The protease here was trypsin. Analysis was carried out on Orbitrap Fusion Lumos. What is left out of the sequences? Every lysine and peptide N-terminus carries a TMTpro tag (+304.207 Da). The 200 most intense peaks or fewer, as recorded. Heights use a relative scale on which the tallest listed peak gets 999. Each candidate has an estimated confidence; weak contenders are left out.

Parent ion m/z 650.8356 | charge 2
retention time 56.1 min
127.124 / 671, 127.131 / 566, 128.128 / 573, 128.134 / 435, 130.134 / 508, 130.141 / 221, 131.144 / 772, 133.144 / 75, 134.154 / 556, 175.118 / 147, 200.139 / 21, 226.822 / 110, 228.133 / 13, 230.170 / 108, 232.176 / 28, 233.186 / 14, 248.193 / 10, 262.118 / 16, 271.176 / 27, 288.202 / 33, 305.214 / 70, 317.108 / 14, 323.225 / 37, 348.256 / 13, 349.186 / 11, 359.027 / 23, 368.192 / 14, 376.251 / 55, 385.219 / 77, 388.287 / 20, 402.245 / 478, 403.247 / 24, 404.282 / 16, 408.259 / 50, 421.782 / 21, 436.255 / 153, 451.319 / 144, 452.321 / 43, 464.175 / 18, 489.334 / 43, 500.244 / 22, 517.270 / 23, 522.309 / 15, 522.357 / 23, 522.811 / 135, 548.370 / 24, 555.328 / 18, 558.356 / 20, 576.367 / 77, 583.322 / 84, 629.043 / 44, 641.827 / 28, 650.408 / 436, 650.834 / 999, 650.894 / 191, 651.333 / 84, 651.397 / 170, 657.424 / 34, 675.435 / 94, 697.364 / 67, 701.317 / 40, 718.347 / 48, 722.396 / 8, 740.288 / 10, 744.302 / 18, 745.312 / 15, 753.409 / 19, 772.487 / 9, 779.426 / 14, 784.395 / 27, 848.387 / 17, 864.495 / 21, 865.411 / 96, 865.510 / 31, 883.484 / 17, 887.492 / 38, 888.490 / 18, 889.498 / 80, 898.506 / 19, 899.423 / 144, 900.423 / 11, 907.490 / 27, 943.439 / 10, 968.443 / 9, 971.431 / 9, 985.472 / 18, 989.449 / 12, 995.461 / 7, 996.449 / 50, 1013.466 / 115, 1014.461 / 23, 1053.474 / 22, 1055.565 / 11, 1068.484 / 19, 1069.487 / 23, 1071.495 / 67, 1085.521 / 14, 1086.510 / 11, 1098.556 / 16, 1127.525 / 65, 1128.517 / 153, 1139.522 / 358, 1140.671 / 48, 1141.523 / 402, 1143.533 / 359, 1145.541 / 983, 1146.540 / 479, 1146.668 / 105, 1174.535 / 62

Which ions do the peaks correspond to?
mz,ion
175.118,y1
288.202,y2
402.245,y3
517.270,y4
718.347,y6
865.411,y7
436.255,b1
583.322,b2
697.364,b3
784.395,b4
899.423,b5
1013.466,b6
271.176,y2-NH3
385.219,y3-NH3
500.244,y4-NH3
701.317,y6-NH3
848.387,y7-NH3
995.461,b6-H2O
408.259,a1
555.328,a2
985.472,a6
641.827,precursor-H2O^2+
650.834,precursor^2+
317.108,int NSD
464.175,int FNSD
305.214,intact tag
127.124,reporter
127.131,reporter
128.128,reporter
128.134,reporter
130.134,reporter
130.141,reporter
131.144,reporter
133.144,reporter
134.154,reporter
403.247,y3 isotope
651.333,precursor^2+ isotope
900.423,b5 isotope
1014.461,b6 isotope

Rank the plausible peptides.
MFNSDNLR (almost certain, 99%)

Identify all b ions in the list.
b1, b2, b3, b4, b5 and b6.